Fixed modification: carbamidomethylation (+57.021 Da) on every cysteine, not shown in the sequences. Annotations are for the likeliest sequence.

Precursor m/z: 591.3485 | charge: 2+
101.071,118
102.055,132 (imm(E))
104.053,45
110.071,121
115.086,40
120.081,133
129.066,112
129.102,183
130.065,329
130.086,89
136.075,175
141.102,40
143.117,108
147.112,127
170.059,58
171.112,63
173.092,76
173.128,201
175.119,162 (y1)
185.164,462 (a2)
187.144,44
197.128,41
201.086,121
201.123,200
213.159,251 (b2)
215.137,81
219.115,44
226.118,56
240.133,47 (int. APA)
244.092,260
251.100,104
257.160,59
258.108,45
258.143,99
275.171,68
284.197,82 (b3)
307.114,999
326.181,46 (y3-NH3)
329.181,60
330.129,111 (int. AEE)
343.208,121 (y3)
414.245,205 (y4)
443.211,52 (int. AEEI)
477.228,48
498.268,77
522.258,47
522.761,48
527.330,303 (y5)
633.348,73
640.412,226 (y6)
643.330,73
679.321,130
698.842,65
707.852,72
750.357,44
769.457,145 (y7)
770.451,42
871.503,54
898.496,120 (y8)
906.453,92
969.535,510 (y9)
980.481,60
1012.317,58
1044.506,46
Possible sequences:
1. LVAEEIIAPAR - almost certain, 99%
Formula: C53H92N14O16
Calculated mass: 1180.6816 Da
Precursor mass error: +0.7 ppm
Backbone bonds with an ion: 8 of 10
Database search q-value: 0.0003
Source protein: ATP citrate synthase (AXG93_3472s1150, A0A176WMW6)
Protein's organism: Marchantia polymorpha
Observed mass: 1180.682 Da
Order not shown by the fragments: L1-V2, P9-A10

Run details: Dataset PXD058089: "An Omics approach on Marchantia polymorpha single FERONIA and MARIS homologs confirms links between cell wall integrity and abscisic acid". The material is from Marchantia polymorpha. Sample details: run type: fraction series; material: thallus with rhizoids; pooled conditions: Tak-1, Tak-2, Mpfer-1, Mpmri-1; extract: strong cation exchange fractionation; fraction: SCX fraction 5. Digestion protease: trypsin. For these measurements the instrument was Q Exactive Plus and fragmentation was done by HCD.